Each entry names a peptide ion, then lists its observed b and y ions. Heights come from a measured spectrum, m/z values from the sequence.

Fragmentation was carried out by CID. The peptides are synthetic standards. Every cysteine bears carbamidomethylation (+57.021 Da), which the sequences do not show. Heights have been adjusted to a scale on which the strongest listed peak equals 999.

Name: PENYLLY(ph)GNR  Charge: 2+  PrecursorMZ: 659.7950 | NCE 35
227.103 140 b2
289.162 30 y2
341.146 250 b3
346.183 230 y3
489.726 110 y7++
504.209 330 b4
546.747 60 y8++
589.213 919 y4
611.269 50 y9++
617.293 280 b5
702.297 969 y5
730.377 260 b6
815.381 999 y6
973.407 160 b7
978.444 340 y7
1030.428 30 b8
1092.487 549 y8
1144.471 50 b9
1221.530 30 y9

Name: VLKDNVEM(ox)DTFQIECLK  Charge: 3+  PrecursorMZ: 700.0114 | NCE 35
213.160 30 b2
228.644 10 b4++
260.197 40 y2
275.139 20 y4++
285.666 20 b5++
331.681 20 y5++
341.255 40 b3
395.710 80 y6++
399.721 40 b7++
420.228 370 y3
456.282 50 b4
469.244 160 y7++
473.239 120 b8++
519.768 80 y8++
530.753 120 b9++
549.270 809 y4
570.325 110 b5
577.282 70 y9++
581.276 410 b10++
650.799 380 y10++
654.811 519 b11++
662.354 919 y5
669.393 460 b6
715.321 70 y11++
718.840 350 b12++
764.855 60 y12++
775.382 390 b13++
790.413 999 y6
798.436 320 b7
821.876 80 y13++
839.903 170 b14++
879.390 210 y14++
919.919 170 b15++
937.481 559 y7
943.437 669 y15++
945.471 130 b8
976.461 240 b16++
999.979 160 y16++
1038.529 80 y8
1060.498 90 b9
1153.556 100 y9
1161.546 140 b10
1300.591 30 y10
1308.614 120 b11
1436.673 10 b12

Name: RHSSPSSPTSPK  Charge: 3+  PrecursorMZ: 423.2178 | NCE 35
147.113 10 y1
216.626 10 y4++
234.619 70 b4++
244.166 30 y2
265.153 140 y5++
283.146 30 b5++
294.167 60 b2
308.669 70 y6++
326.662 140 b6++
331.198 60 y3
352.185 130 y7++
370.178 120 b7++
381.199 40 b3
400.711 999 y8++
418.704 40 b8++
432.245 40 y4
444.227 60 y9++
468.231 360 b4
469.228 140 b9++
487.743 40 y10++
512.744 30 b10++
529.298 230 y5
556.273 10 y11++
561.270 10 b11++
616.330 100 y6
652.316 40 b6
703.362 50 y7
739.348 40 b7
800.415 100 y8

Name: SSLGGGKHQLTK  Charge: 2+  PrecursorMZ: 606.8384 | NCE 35
175.071 29 b2
248.160 206 y2
345.177 59 b4
361.245 147 y3
362.690 59 b8++
402.198 59 b5
406.243 29 y7++
426.720 88 b9++
434.754 88 y8++
459.220 88 b6
463.264 470 y9++
483.262 118 b10++
489.303 235 y4
519.806 999 y10++
533.786 470 b11++
563.322 323 y11++
587.315 206 b7
626.362 588 y5
724.374 59 b8
754.457 88 y6
811.478 176 y7
852.432 264 b9
868.500 264 y8
925.521 529 y9
965.516 500 b10
1038.605 59 y10
1066.564 294 b11

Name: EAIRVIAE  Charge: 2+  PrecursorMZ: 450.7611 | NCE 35
148.060 394 y1
201.087 121 b2
219.098 999 y2
314.171 30 b3
332.182 76 y3
377.235 61 b7++
431.250 61 y4
470.272 15 b4
569.341 45 b5
587.351 91 y5
682.425 318 b6
700.435 61 y6
753.462 197 b7

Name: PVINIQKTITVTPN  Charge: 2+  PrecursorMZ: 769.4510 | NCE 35
230.114 150 y2
310.213 20 b3
331.161 509 y3
424.255 30 b4
430.230 10 y4
531.277 70 y5
537.340 70 b5
604.374 30 b11++
644.361 40 y6
654.898 150 b12++
665.398 70 b6
671.390 20 y12++
703.424 60 b13++
745.409 20 y7
793.493 40 b7
873.504 50 y8
894.541 30 b8
1001.563 70 y9
1007.625 170 b9
1108.672 80 b10
1114.647 20 y10
1207.741 999 b11
1228.690 30 y11
1308.789 639 b12
1341.774 20 y12

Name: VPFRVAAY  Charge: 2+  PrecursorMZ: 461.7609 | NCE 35
182.081 140 y1
197.128 30 b2
253.118 80 y2
335.705 20 b6++
363.700 10 y6++
371.224 100 b7++
412.227 999 y7++
500.298 20 b4
579.325 20 y5
599.366 30 b5
670.404 130 b6
726.393 140 y6
741.441 220 b7
823.446 90 y7

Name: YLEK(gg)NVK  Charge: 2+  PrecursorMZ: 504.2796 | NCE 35
147.113 20 y1
246.181 20 y2
277.155 280 b2
360.224 80 y3
366.206 20 y5++
406.197 60 b3
422.748 110 y6++
602.362 250 y4
648.335 60 b4
731.405 999 y5
762.378 30 b5
844.489 70 y6
861.446 140 b6

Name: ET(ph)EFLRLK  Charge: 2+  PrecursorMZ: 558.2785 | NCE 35
260.197 340 y2
311.064 60 b2
338.729 200 y5++
403.250 999 y6++
416.298 490 y3
428.684 230 b6++
440.106 150 b3
493.757 380 y7++
529.382 819 y4
587.175 100 b4
676.450 579 y5
700.259 90 b5
805.493 230 y6
856.360 150 b6
969.444 220 b7
986.507 60 y7